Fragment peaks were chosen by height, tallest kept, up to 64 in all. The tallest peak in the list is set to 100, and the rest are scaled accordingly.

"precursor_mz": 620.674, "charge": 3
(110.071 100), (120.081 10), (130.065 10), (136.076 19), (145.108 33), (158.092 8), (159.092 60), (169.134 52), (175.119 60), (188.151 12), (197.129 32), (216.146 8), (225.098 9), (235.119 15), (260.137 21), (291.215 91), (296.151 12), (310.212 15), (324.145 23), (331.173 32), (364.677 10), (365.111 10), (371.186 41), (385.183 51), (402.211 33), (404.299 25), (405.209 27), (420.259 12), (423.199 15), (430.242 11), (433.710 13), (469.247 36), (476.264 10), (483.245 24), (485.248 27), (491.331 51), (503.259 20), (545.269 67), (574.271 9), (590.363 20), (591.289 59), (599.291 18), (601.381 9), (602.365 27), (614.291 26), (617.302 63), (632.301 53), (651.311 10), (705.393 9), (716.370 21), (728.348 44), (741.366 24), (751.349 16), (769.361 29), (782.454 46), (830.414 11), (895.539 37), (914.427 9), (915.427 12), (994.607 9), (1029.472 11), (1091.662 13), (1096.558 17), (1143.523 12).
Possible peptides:
  (itraq4)-DLGDSHPVLYQSLK(itraq4), firm, 99%
Mods: an iTRAQ 4-plex tag on the N-terminus and an iTRAQ 4-plex tag on K14; Calculated mass: 1859.0032 Da; Backbone bonds with an ion: 11 of 13; Protein: Ubiquitin-protein ligase E3A (Ube3a, O08759); Taxon: Mus musculus; Precursor neutral mass: 1859.000 Da
Annotation:
  110.071 imm(H)
  291.215 y1+
  545.269 b4+
  632.301 b5+
  169.134 internal PV-CO
  491.331 y3+
  385.183 b6++
  782.454 y5+
  895.539 y6+
  145.108 whole tag
  197.129 internal PV
  769.361 b6+
  602.365 y4-NH3+
  614.291 b5-H2O+
  404.299 y2+
  741.366 a6+
  483.245 b8++
  260.137 b1+
  136.076 imm(Y)
  751.349 b6-H2O+
  310.212 internal PVL
  235.119 internal HP
  1091.662 y8+
  433.710 b7++
  430.242 b3+
  601.381 y4-H2O+
  225.098 internal SH
  994.607 y7+

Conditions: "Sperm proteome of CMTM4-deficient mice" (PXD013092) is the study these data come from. This sample is of Mus musculus origin. Protein digestion was performed with trypsin. Mass spectrometer: Q Exactive.